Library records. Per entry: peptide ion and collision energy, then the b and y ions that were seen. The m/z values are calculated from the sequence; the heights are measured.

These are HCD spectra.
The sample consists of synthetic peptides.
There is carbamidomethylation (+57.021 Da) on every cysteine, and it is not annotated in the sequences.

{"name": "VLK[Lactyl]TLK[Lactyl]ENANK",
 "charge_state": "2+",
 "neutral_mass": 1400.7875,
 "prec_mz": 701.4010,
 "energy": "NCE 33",
 "mz_array": [989.526,1189.642,888.479,775.394,413.276,575.278,446.236,314.207,213.160,595.325,261.156,147.113,332.193,514.324,1302.726,651.867,627.408,827.524],
 "intensity_array": [100,56,44,41,32,27,24,22,20,16,12,10,8,6,4,4,2,1],
 "ion": ["y8","y9","y7","y6","b3","y5","y4","b5++","b2","y9++","y2","y1","y3","b4","y10","y10++","b5","b6"]}

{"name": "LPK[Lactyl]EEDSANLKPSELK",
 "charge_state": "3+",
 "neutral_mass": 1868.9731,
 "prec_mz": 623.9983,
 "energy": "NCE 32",
 "mz_array": [147.113,573.324,260.197,701.419,411.260,1056.484,830.425,543.811,784.372,211.144,878.952,871.404,669.345,540.303,1169.568,730.367,665.846,942.441,287.166,814.503,464.777,476.271,351.213,928.546,805.899,392.690,585.288,500.295,1459.728,862.441,999.583,335.176,206.134,407.755],
 "intensity_array": [100,56,31,11,11,10,9,8,7,6,5,5,5,4,4,4,4,4,4,4,4,3,3,3,2,2,1,1,1,1,1,1,1,1],
 "ion": ["y1","y5","y2","y6","b3","b9","y14++","y10++","b6","b2","y15++","b7","b5","b4","b10","y13++","y12++","b8","y5++","y7","y8++","y4","y6++","y8","b14++","b6++","b10++","y9++","y13","b15++","y9","b5++","b3++","y7++"]}

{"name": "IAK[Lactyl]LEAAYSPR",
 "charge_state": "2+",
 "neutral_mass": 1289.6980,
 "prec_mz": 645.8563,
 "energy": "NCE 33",
 "mz_array": [793.384,906.468,175.119,385.245,664.341,1106.584,593.304,1177.621,522.267,359.204,185.128,769.445,553.796,510.274,297.156],
 "intensity_array": [100,99,69,68,44,34,22,18,14,12,11,9,6,5,5],
 "ion": ["y7","y8","y1","b3","y6","y9","y5","y10","y4","y3","b2","b7","y9++","b9++","y5++"]}

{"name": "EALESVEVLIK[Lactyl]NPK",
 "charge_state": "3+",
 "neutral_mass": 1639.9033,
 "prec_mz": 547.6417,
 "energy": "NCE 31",
 "mz_array": [558.325,671.409,784.493,358.208,244.166,443.214,336.208,201.087,147.113,629.314,392.750,758.357,1012.604,883.561,857.425,642.358,1198.704],
 "intensity_array": [100,97,57,55,37,27,24,21,19,14,13,13,8,7,6,5,4],
 "ion": ["y4","y5","y6","y3","y2","b4","y5++","b2","y1","b6","y6++","b7","y8","y7","b8","b11++","y10"]}

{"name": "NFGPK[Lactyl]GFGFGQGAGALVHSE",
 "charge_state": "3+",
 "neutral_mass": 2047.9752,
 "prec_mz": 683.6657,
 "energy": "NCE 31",
 "mz_array": [372.151,840.421,712.362,471.220,262.119,783.400,616.309,894.439,877.420,633.799,1025.501,235.092,319.140,584.304,392.203,820.399,292.656,420.714,951.468,416.193,1266.590,615.299,907.952,1337.627,1229.591,697.828],
 "intensity_array": [100,54,47,38,34,32,28,24,21,18,12,12,12,11,11,10,9,8,8,6,4,4,4,3,3,1],
 "ion": ["y3","y9","y7","y4","b2","y8","b5","y18++","b8","b12++","y11","y2","b3","y5","y8++","b7","y5++","y9++","b19++","b4","b12","y13++","b18++","b13","y13","b14++"]}

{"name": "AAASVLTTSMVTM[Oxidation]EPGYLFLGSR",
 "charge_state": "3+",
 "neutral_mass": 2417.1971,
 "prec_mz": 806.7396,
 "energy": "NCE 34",
 "mz_array": [1009.547,175.119,579.325,692.409,743.374,912.494,1138.569,1138.589,143.081,1386.672,301.151,319.172,505.277,214.119,400.219],
 "intensity_array": [100,66,37,36,32,32,26,26,21,18,18,15,14,12,12],
 "ion": ["y9","y1","y5","y6","y13++","y8","y21++","y10","b2","y12","b4","y3","y9++","b3","b5"]}

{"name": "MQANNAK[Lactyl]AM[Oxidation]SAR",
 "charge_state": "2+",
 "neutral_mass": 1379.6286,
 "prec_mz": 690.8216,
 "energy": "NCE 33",
 "mz_array": [260.106,1121.537,551.261,751.377,1050.500,822.414,331.143,936.457,333.188,175.119,480.223,445.186,246.156,630.266],
 "intensity_array": [100,87,68,58,54,41,30,28,22,21,18,8,8,6],
 "ion": ["b2","y10","y5","y6","y9","y7","b3","y8","y3","y1","y4","b4","y2","b6"]}

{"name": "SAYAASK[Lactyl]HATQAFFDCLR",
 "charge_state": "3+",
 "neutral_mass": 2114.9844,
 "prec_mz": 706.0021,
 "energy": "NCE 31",
 "mz_array": [175.119,159.076,322.140,288.203,630.304,914.902,703.839,563.261,393.177,579.274,1365.637,614.793,1157.541,928.435,683.322,826.896,1188.564,448.234,355.668,897.933],
 "intensity_array": [100,43,31,20,17,8,7,6,6,6,5,4,3,2,1,1,1,1,1,1],
 "ion": ["y1","b2","b3","y2","b12++","b16++","b13++","y4","b4","y9++","y11","y10++","y9","y7","y11++","y13++","b11","y3","y5++","y15++"]}

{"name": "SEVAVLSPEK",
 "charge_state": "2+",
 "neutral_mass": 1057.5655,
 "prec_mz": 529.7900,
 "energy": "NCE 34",
 "mz_array": [147.113,217.082,373.208,743.430,460.240,672.393,276.155,842.498,316.150,387.187,573.324],
 "intensity_array": [100,33,11,9,7,5,5,4,4,3,3],
 "ion": ["y1","b2","y3","y7","y4","y6","y2","y8","b3","b4","y5"]}